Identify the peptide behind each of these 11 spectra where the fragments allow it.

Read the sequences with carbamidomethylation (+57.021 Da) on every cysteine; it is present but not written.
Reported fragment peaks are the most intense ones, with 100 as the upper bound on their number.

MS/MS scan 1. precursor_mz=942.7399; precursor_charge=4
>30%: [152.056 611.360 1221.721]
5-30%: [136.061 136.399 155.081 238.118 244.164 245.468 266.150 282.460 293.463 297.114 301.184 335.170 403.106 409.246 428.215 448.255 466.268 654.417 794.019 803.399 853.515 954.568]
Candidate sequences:
#1 ASSSLPAFLPTTHS(ph)PPGPQQPPASLPGLTAQPLLSPK, probability 25%
#2 ASSS(ph)LPAFLPTTHSPPGPQQPPASLPGLTAQPLLSPK, probability 10%
#3 ASS(ph)SLPAFLPTTHSPPGPQQPPASLPGLTAQPLLSPK, probability 5%
#4 AS(ph)SSLPAFLPTTHSPPGPQQPPASLPGLTAQPLLSPK, probability 5%
#5 something unlisted, probability 55%
These differ only in where the modification sits.
Neutral mass: 3766.930 Da
Annotated peaks under the best match:
int(PG): 155.081
y2: 244.164
int(PPA): 266.150
b5-H2O: 428.215
int(PPASL): 466.268
y12^2+: 611.360
y6: 654.417
y8: 853.515
y9: 954.568
y12: 1221.721

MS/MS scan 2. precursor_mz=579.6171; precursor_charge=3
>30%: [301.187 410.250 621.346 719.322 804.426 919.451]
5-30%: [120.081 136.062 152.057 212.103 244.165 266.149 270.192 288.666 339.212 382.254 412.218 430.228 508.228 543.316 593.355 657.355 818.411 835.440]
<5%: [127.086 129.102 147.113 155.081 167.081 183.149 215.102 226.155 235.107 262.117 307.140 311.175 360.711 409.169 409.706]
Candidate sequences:
#1 RIS(ph)APNVDFNLEGPK, probability 99%
Modifications: phosphorylation on S3 | Neutral mass: 1735.829 Da | Specificity: one end was not made by the enzyme | Order taken from the database: R1-I2, S3-A4, P5-N6
Annotated peaks:
immonium F: 120.081
b2-NH3^2+: 127.086
y1-H2O: 129.102
y1: 147.113
int(GP): 155.081
int(PN): 212.103
int(VD): 215.102
y2-H2O: 226.155
y2: 244.165
int(FN): 262.117
b2: 270.192
y3: 301.187
b6-H3PO4^2+: 311.175
b3-H3PO4: 339.212
b7-H3PO4^2+: 360.711
b4-H3PO4: 410.250
y4-H2O: 412.218
y4: 430.228
b4: 508.228
y5: 543.316
b6-H3PO4: 621.346
y6: 657.355
b6: 719.322
y7: 804.426
b8-H3PO4: 835.440
y8: 919.451

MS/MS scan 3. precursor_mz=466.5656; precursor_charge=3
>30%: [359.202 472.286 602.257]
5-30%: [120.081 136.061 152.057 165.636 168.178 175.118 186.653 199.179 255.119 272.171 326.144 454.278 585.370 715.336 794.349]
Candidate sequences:
#1 S(ph)GQAFELILSPR, probability 99%
Modifications: phosphorylation on S1 | Neutral mass: 1396.675 Da | Specificity: one end was not made by the enzyme | Order taken from the database: S1-L7
Annotated peaks:
immonium F: 120.081
y1: 175.118
y2: 272.171
b4-H3PO4: 326.144
y3: 359.202
y4-H2O: 454.278
y4: 472.286
y5: 585.370
b6-H3PO4: 602.257
b7-H3PO4: 715.336

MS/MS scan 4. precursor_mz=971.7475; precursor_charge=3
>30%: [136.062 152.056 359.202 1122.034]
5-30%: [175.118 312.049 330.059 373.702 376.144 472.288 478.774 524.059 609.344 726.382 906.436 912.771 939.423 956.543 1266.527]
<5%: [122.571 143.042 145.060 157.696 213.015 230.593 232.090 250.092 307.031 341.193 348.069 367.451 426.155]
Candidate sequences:
#1 SGSGSVGNGSSRYS(ph)PSQNS(ph)PIHHIPSR at M+1, probability 30%
#2 SGSGSVGN(deam)GS(ph)S(ph)RYSPSQNSPIHHIPSR, probability 25%
#3 SGSGSVGNGSS(ph)RYSPSQNS(ph)PIHHIPSR at M+1, probability 5%
#4 SGSGSVGNGS(ph)SRYSPSQNS(ph)PIHHIPSR at M+1, probability 5%
#5 something unlisted, probability 35%
Neutral mass: 2912.221 Da (M+1 peak)
Annotated peaks under the best match:
b2: 145.060
y1: 175.118
b3: 232.090
y3-H2O: 341.193
y3: 359.202
y6^2+: 373.702
b5: 376.144
y4: 472.288
y8^2+: 478.774
y5: 609.344
y13-H3PO4^2+: 726.382
y8: 956.543

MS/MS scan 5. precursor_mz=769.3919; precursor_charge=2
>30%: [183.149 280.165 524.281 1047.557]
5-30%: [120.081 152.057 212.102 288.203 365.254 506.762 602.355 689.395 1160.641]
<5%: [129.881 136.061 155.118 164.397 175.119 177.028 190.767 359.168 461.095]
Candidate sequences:
#1 S(ph)LPLPNFSSLNLR, probability 99%
Modifications: phosphorylation on S1 | Neutral mass: 1536.769 Da | Specificity: one end was not made by the enzyme | Order taken from the database: S1-P3, P5-F7, S9-N11
Annotated peaks:
immonium F: 120.081
y1: 175.119
int(PN): 212.102
b3-H3PO4: 280.165
y2: 288.203
int(PNF): 359.168
y9^2+: 524.281
y5: 602.355
y6: 689.395
y9: 1047.557
y10: 1160.641

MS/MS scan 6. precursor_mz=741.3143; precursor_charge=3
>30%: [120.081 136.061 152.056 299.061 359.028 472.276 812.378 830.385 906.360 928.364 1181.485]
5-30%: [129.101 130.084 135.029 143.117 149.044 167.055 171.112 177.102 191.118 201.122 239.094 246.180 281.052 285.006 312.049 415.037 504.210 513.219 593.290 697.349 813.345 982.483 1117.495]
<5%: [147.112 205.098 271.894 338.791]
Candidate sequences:
#1 FAM(ox)MHGGTGFAGIDSSS(ph)PEVK, probability 65%
#2 FAM(ox)MHGGTGFAGIDSS(ph)SPEVK, probability 15%
#3 something unlisted, probability 20%
These differ only in where the modification sits.
Neutral mass: 2220.921 Da
Annotated peaks under the best match:
immonium F: 120.081
y1-H2O: 129.101
y1-NH3: 130.084
y1: 147.112
a2: 191.118
y2: 246.180
y4: 472.276
y7: 813.345
y8-H3PO4: 830.385
b9: 906.360
y8: 928.364
b12: 1181.485

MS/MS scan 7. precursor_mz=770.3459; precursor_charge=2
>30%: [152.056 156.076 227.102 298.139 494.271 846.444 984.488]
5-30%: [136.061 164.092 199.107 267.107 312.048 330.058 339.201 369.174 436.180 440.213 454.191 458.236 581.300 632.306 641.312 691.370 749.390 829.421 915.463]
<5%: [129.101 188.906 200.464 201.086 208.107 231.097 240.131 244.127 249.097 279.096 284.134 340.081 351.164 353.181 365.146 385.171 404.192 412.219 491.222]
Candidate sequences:
#1 AAPEASS(ph)PPASPLQH, probability 95%
Modifications: phosphorylation on S7 | Neutral mass: 1538.677 Da | Specificity: one end was not made by the enzyme | Order taken from the database: A1-P3, S6-S7, P9-A10, P12-L13
Annotated peaks:
y1: 156.076
int(PE-CO): 199.107
int(EA): 201.086
int(PE): 227.102
b3: 240.131
y2-NH3: 267.107
y2: 284.134
int(APE): 298.139
int(PLQ): 339.201
b4-H2O: 351.164
int(PPAS): 353.181
b4: 369.174
int(PEAS): 385.171
a5: 412.219
b5: 440.213
y9-H3PO4^2+: 458.236
y4: 494.271
y5: 581.300
y7: 749.390
y8-NH3: 829.421
y8: 846.444
y9-H3PO4: 915.463

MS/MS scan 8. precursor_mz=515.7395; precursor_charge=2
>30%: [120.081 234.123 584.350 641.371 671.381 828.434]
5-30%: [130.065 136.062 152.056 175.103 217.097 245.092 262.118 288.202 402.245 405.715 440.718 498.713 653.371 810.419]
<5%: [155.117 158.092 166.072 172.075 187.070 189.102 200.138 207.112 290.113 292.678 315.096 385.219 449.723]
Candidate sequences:
#1 NFSS(ph)LNLR, probability 50%
#2 something unlisted, probability 50%
Neutral mass: 1029.464 Da
Annotated peaks:
immonium F: 120.081
y1-NH3: 158.092
a2: 234.123
b2-NH3: 245.092
b2: 262.118
y2: 288.202
y5-H3PO4^2+: 292.678
y3-NH3: 385.219
y3: 402.245
y5-H3PO4: 584.350
y6-H3PO4: 671.381

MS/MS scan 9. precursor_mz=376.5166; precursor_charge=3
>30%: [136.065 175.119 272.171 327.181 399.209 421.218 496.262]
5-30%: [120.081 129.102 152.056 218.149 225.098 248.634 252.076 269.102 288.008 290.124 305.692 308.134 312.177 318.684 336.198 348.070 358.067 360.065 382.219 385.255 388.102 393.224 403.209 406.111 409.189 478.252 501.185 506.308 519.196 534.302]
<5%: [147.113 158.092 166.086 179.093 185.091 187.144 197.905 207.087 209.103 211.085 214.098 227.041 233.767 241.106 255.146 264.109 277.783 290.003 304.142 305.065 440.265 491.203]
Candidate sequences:
#1 S(ph)HTLLPSHR, probability 75%
#2 SHT(ph)LLPSHR, probability 20%
These differ only in where the modification sits.
Neutral mass: 1126.528 Da
Annotated peaks under the best match:
y1-NH3: 158.092
y1: 175.119
int(PS): 185.091
b2-H3PO4: 207.087
int(SH): 225.098
y4^2+: 248.634
b2: 305.065
b3-H3PO4: 308.134
y2: 312.177
b3-H2O: 388.102
y3: 399.209
b3: 406.111
b4-H3PO4: 421.218
y4-H2O: 478.252
a4: 491.203
y4: 496.262
b4-H2O: 501.185
b4: 519.196
b5-H3PO4: 534.302

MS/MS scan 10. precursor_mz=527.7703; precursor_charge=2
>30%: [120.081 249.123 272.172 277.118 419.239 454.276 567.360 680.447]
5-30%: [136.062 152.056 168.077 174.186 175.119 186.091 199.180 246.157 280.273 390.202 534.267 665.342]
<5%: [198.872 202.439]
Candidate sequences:
#1 FELILS(ph)PR, probability 99%
Modifications: phosphorylation on S6 | Neutral mass: 1053.526 Da | Specificity: one end was not made by the enzyme | Order taken from the database: F1-E2, I4-S6
Annotated peaks:
immonium F: 120.081
y1: 175.119
a2: 249.123
y2: 272.172
b2: 277.118
b3: 390.202
y4-H3PO4: 454.276
y5-H3PO4: 567.360
y5: 665.342
y6-H3PO4: 680.447

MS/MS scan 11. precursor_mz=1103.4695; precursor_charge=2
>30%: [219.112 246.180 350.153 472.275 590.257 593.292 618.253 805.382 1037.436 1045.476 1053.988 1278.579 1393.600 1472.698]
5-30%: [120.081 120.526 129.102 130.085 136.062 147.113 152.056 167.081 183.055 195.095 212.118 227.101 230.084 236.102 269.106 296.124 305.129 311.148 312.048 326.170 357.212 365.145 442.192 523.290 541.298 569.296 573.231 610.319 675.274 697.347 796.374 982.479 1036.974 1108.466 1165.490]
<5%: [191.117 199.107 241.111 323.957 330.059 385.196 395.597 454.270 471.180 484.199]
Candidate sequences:
#1 FAMMHGGTGFAGIDSSS(ph)PEVK, probability 85%
#2 FAMMHGGTGFAGIDS(ph)SSPEVK, probability 5%
#3 FAMMHGGTGFAGIDSS(ph)SPEVK, probability 5%
These differ only in where the modification sits.
Modifications: phosphorylation on S17 | Neutral mass: 2204.924 Da | Specificity: one end was not made by the enzyme | Order taken from the database: F1-A2, M4-H5, G7-F10, S15-S17, P18-E19
Annotated peaks under the best match:
immonium F: 120.081
y1-H2O: 129.102
y1-NH3: 130.085
y1: 147.113
a2: 191.117
int(PE-CO): 199.107
b2: 219.112
int(PE): 227.101
int(MH-CO): 241.111
y2: 246.180
int(MH): 269.106
int(PEV): 326.170
b3: 350.153
y3-H2O: 357.212
y4-H2O: 454.270
int(AMMH): 471.180
y4: 472.275
y5-H3PO4: 541.298
a5: 590.257
b5: 618.253
b6: 675.274
b10: 1037.436
b11: 1108.466
b12: 1165.490
b13: 1278.579
b14: 1393.600

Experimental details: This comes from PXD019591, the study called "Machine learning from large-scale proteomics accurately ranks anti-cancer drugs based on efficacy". organism=Homo sapiens. Proteolysis: trypsin. Instrument for these spectra: Q Exactive Plus.